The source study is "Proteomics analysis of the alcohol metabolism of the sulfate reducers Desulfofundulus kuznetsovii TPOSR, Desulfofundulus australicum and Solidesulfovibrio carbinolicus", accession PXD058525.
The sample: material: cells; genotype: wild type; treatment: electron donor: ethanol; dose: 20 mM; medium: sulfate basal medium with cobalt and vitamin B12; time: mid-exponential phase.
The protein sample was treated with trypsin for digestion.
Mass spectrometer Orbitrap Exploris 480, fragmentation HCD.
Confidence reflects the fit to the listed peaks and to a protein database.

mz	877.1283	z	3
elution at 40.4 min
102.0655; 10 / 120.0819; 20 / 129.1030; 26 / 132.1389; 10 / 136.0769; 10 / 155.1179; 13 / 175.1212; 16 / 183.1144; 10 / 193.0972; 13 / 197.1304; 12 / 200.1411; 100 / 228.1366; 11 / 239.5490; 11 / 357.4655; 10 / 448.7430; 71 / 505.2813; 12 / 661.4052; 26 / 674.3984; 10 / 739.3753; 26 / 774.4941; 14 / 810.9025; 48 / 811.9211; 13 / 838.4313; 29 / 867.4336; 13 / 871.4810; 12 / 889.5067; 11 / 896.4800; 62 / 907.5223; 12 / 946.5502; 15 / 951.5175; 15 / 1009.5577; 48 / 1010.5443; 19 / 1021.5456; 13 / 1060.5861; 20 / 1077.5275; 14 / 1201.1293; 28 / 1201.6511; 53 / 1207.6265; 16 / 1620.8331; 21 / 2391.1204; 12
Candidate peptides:
1. NRHFLLDIPGDGSFNGDLPYLLR	90%
Modified residues: none | Precursor mass error: +6.9 ppm | Explained intensity: 47% | Bond coverage: 10 of 22 | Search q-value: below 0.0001 | Observed mass: 2628.363 Da | Residues the ladder does not order: N1-R2, H3-D7, P9-S13, P19-L22
Annotated peaks: 120.08 is imm(F); 136.08 is b2^2; 175.12 is y1; 448.74 is b7^2; 505.28 is b8^2; 661.41 is y5; 774.49 is y6; 810.90 is y15^2; 867.43 is y16^2; 889.51 is y7; 896.48 is b7; 946.55 is y8; 1009.56 is b8; 1060.59 is y9; 1207.63 is y10; 1620.83 is y15